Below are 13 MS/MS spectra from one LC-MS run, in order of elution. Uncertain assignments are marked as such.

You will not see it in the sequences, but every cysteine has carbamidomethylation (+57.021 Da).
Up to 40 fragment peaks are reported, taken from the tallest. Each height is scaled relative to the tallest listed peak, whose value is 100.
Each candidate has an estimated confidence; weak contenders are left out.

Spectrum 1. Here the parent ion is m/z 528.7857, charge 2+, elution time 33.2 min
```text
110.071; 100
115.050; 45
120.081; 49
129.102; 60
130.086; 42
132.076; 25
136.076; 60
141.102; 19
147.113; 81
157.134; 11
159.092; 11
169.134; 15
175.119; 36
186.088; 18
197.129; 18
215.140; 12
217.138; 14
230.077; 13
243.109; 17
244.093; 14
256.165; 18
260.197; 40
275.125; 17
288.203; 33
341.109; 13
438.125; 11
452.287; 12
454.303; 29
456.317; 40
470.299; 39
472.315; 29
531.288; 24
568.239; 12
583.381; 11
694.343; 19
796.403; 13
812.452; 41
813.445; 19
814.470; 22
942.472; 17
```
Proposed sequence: GGQDNIP[+15.9949]VLK [medium, 70%]
Fragment annotation: b2 at 115.050 | y1-18 at 129.102 | y1-17 at 130.086 | y1 at 147.113 | b3 at 243.109 | y2 at 260.197 | b4-17 at 341.109 | y4-18 at 454.303 | y4 at 472.315 | b6-17 at 568.239 | y7 at 814.470

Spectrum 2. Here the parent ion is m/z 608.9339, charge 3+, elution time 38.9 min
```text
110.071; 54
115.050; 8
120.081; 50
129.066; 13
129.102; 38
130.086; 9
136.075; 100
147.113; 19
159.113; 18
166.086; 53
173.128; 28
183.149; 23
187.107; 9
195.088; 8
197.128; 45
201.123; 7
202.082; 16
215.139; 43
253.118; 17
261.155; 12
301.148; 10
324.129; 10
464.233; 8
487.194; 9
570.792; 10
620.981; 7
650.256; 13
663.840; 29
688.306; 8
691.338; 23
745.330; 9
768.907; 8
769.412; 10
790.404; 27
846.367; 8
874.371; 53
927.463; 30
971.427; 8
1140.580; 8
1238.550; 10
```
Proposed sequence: SNSGPYR[+28.0313]GGYGGGYGGGSF [very low, 30%]
Fragment annotation: immonium F at 120.081 | immonium Y at 136.075 | y1 at 166.086 | b2 at 202.082 | y2 at 253.118 | b13 at 1238.550

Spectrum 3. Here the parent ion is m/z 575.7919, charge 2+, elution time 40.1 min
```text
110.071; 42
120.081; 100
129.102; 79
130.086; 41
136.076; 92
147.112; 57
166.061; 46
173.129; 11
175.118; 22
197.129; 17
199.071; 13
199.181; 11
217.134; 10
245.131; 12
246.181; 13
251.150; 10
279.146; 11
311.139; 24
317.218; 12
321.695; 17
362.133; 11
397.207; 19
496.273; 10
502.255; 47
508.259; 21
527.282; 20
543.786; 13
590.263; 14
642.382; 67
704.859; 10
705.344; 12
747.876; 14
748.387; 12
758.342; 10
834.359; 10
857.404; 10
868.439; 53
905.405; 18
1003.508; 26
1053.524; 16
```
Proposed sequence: FYT[-18.0106]DPVEAVK [medium, 65%]; FYTD[-18.0106]PVEAVK [very low, 25%]
These differ only in where the modification sits.
Fragment annotation under the best match: immonium F at 120.081 | y1-18 at 129.102 | y1-17 at 130.086 | immonium Y at 136.076 | y1 at 147.112 | PV internal at 197.129 | T[-18.0106]D internal at 199.071 | y2 at 246.181 | b2 at 311.139 | y3 at 317.218 | y6^2 at 321.695 | YT[-18.0106]D internal at 362.133 | PVEA internal at 397.207 | PVEAV internal at 496.273 | y9^2 at 502.255 | y6 at 642.382 | b7 at 834.359 | b8 at 905.405 | y9 at 1003.508

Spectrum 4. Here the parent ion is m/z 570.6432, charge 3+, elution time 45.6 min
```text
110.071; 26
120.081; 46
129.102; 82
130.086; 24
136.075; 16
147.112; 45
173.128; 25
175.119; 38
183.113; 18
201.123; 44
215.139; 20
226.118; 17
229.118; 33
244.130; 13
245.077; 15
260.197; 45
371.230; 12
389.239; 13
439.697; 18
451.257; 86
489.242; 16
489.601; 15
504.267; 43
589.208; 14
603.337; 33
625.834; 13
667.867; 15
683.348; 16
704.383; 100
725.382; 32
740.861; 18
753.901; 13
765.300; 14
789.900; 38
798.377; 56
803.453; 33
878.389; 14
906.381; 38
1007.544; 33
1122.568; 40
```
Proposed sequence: LEDSRYGRLPFSIR at M+1 [low, 50%]
Fragment annotation: immonium F at 120.081 | immonium Y at 136.075 | y1 at 175.119 | a2 at 215.139 | y11^3 at 451.257 | b8^2 at 489.242 | y12^3 at 489.601 | y11-17^2 at 667.867 | y12-17^2 at 725.382 | y13-17^2 at 789.900

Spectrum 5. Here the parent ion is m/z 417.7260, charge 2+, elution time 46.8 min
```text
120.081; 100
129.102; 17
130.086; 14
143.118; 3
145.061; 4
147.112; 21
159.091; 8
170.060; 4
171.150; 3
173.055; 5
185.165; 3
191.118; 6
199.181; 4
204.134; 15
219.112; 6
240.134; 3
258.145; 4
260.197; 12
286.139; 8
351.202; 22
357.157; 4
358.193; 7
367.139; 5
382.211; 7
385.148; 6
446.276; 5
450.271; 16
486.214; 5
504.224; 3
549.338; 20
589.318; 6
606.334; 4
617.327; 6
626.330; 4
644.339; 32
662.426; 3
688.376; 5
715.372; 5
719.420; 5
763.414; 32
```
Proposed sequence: AFST[-18.0106]WLK [low, 60%]; AFS[-18.0106]TWLK [very low, 30%]
These differ only in where the modification sits.
Protein's organism: Mus musculus
Fragment annotation under the best match: immonium F at 120.081 | y1-18 at 129.102 | y1-17 at 130.086 | y1 at 147.112 | immonium W at 159.091 | a2 at 191.118 | b2 at 219.112 | y2 at 260.197 | ST[-18.0106]W internal at 357.157 | y6^2 at 382.211 | y3 at 446.276 | FST[-18.0106]W internal at 504.224 | y6 at 763.414

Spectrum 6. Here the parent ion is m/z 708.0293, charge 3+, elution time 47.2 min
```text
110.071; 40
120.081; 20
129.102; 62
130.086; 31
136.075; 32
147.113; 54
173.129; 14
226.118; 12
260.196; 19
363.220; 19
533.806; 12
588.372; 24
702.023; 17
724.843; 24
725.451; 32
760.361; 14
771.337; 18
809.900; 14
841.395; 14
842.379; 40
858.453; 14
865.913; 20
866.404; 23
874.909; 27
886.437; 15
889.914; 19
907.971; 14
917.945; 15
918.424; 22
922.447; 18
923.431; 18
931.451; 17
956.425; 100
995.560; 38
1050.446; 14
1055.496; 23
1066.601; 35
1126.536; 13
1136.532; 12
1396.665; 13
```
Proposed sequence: [+27.9949]-IM[+15.9949]RPDDANVAGNVHGGTILK [very low, 30%]
Fragment annotation: immonium H at 110.071 | y1-18 at 129.102 | y1-17 at 130.086 | y1 at 147.113 | y2 at 260.196 | y7^2 at 363.220 | y11^2 at 533.806 | y6 at 588.372 | precursor-18^3 at 702.023 | b17-18^2 at 866.404 | b18-17^2 at 923.431 | y10 at 995.560 | y11 at 1066.601

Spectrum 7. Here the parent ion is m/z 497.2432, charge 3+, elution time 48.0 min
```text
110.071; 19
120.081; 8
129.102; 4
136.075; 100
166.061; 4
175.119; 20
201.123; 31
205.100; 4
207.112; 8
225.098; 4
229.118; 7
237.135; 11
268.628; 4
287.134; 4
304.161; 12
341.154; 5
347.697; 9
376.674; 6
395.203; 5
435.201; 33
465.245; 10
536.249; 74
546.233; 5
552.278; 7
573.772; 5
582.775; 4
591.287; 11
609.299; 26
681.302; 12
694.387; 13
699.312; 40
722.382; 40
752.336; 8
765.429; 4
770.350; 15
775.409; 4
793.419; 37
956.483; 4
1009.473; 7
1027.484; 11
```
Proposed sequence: DIVHSGLAYT[-18.0106]M[+15.9949]ER [fairly high, 90%]
Chemical formula: C64H100N18O21S; Share of listed intensity explained: 59%; Bond coverage: 9 of 12
Fragment annotation: immonium H at 110.071 | immonium Y at 136.075 | y1 at 175.119 | a2 at 201.123 | HS internal at 225.098 | b2 at 229.118 | VH internal at 237.135 | y2-17 at 287.134 | y2 at 304.161 | HSGL internal at 395.203 | b4 at 465.245 | b5 at 552.278 | b6-18 at 591.287 | b6 at 609.299 | a7 at 694.387 | b7 at 722.382 | a8 at 765.429 | b8-18 at 775.409 | b8 at 793.419 | b9 at 956.483

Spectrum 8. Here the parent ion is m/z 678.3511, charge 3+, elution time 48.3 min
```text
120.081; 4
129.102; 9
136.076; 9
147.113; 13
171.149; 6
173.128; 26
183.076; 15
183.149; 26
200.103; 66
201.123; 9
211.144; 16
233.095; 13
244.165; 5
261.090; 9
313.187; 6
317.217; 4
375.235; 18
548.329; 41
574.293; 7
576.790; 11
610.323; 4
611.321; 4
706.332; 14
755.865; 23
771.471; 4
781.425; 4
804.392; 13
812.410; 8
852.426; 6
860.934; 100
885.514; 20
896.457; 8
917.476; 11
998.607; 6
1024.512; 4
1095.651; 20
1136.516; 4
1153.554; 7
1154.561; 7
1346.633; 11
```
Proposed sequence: AQIPIVGSN[+0.9840]GSSRFQDSRI [medium, 80%]
Fragment annotation: immonium F at 120.081 | b2-17 at 183.076 | IP-28 internal at 183.149 | b2 at 200.103 | IP internal at 211.144 | b3 at 313.187 | y3 at 375.235 | y16^3 at 574.293 | y10^2 at 576.790 | y13^2 at 706.332 | y14^2 at 755.865 | y15^2 at 812.410 | y16-17^2 at 852.426 | y16^2 at 860.934 | y17^2 at 917.476

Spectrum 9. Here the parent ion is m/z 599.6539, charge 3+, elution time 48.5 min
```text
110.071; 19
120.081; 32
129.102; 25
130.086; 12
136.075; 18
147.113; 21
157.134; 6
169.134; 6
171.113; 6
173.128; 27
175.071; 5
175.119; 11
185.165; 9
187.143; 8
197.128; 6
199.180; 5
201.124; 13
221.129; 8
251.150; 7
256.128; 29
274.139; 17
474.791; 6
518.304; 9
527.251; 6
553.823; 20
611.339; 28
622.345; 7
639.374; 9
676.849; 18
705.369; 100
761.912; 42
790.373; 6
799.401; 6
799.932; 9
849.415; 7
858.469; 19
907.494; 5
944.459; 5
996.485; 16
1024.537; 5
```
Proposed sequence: SSVLGMDASPVIPRPGGR at M+1 [high, 99%]
Chemical formula: C76H130N24O24S; Share of listed intensity explained: 49%; Bond coverage: 9 of 17; Protein's organism: Mus musculus
Fragment annotation: PV-28 internal at 169.134 | LG internal at 171.113 | b2 at 175.071 | y1 at 175.119 | PV internal at 197.128 | b3-18 at 256.128 | b3 at 274.139 | y9^2 at 474.791 | y10^2 at 518.304 | y11^2 at 553.823 | y12^2 at 611.339 | y6-17 at 622.345 | y6 at 639.374 | y14^2 at 705.369 | y15^2 at 761.912

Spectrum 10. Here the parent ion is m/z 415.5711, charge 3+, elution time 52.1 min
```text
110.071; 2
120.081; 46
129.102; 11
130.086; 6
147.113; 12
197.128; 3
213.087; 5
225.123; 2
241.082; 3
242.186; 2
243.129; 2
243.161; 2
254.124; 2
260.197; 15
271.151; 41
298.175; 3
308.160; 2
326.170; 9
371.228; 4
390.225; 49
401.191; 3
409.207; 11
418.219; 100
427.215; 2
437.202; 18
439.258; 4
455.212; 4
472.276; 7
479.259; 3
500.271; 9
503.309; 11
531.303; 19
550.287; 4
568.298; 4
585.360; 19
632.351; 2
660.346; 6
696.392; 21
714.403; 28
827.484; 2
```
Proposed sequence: RNFLELT[-18.0106]ELK [low, 50%]; RNFLELTE[-18.0106]LK [very low, 35%]
These differ only in where the modification sits.
Fragment annotation under the best match: immonium F at 120.081 | y1-18 at 129.102 | y1-17 at 130.086 | y1 at 147.113 | LT[-18.0106] internal at 197.128 | T[-18.0106]E internal at 213.087 | y2-18 at 242.186 | b2-17 at 254.124 | y2 at 260.197 | b2 at 271.151 | ELT[-18.0106]-18 internal at 308.160 | ELT[-18.0106] internal at 326.170 | y3-18 at 371.228 | a3 at 390.225 | b3-17 at 401.191 | b3 at 418.219 | LELT[-18.0106] internal at 439.258 | ELT[-18.0106]E internal at 455.212 | y4 at 472.276 | a4 at 503.309 | b4 at 531.303 | y5 at 585.360 | a5 at 632.351 | b5 at 660.346 | y6-18 at 696.392 | y6 at 714.403 | y7 at 827.484

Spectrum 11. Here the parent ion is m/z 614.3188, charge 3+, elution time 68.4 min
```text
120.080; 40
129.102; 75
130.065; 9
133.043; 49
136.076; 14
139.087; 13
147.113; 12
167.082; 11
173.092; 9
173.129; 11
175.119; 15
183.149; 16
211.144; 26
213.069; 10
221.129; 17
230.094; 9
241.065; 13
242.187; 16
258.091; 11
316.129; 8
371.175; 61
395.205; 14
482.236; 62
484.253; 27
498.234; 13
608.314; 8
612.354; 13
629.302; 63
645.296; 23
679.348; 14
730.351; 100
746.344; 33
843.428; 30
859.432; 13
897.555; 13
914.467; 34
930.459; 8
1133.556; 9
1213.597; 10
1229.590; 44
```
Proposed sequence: CPLLKPW[+31.9898]ALTFSYGR [fairly high, 85%]
Chemical formula: C86H129N21O22S; Share of listed intensity explained: 69%; Bond coverage: 11 of 14
Fragment annotation: immonium F at 120.080 | a1 at 133.043 | immonium Y at 136.076 | y1 at 175.119 | PL-28 internal at 183.149 | PL internal at 211.144 | a2 at 230.094 | LK internal at 242.187 | b2 at 258.091 | PW[+31.9898] internal at 316.129 | b3 at 371.175 | y3 at 395.205 | y4 at 482.236 | b4 at 484.253 | precursor-18^3 at 608.314 | b5 at 612.354 | y5 at 629.302 | y11^2 at 679.348 | y6 at 730.351 | y7 at 843.428 | y8 at 914.467 | y10 at 1229.590

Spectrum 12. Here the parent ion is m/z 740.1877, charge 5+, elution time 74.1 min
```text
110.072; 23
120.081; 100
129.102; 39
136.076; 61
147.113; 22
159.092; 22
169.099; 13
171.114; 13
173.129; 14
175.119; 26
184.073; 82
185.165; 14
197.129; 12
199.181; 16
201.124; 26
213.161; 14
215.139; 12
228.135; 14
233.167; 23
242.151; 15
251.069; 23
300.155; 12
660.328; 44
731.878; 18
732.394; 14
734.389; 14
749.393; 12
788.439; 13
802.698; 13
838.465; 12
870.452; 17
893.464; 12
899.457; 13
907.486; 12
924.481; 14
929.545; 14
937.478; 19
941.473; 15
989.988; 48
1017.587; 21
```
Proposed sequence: not identified

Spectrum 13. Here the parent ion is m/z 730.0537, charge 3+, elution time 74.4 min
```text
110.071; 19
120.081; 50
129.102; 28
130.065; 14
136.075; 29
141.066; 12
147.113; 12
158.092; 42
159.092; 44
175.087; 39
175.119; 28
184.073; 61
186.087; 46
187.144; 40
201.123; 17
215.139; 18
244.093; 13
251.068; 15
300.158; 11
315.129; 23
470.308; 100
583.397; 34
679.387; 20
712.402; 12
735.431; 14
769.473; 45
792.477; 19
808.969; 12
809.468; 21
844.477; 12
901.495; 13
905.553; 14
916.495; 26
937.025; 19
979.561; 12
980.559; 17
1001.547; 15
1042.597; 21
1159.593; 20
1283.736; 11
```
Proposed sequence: TLW[+15.9949]TVLDAIDQM[+15.9949]WLPVVR [very low, 35%]
Fragment annotation: y1-17 at 158.092 | immonium W at 159.092 | y1 at 175.119 | a2 at 187.144 | TV internal at 201.123 | b2 at 215.139 | DQ internal at 244.093 | LDA internal at 300.158 | y4 at 470.308 | y5 at 583.397 | b6-18 at 712.402 | y6 at 769.473 | y9 at 1159.593

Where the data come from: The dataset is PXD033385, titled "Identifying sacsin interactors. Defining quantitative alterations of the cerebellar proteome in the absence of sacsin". The study's record names Homo sapiens and Mus musculus. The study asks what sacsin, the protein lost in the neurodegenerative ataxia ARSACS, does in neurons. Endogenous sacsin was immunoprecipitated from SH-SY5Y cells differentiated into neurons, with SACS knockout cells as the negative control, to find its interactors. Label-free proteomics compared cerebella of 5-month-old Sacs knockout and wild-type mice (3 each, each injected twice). Mouse cerebellum lysed in 8 M urea, in-solution trypsin digestion, label-free nLC-ESI-MS/MS on Orbitrap Exploris 480; sacsin immunoprecipitation eluates from differentiated SH-SY5Y cells analysed on Q Exactive HF. Proteins were cut into peptides with trypsin. Fragmentation used: HCD.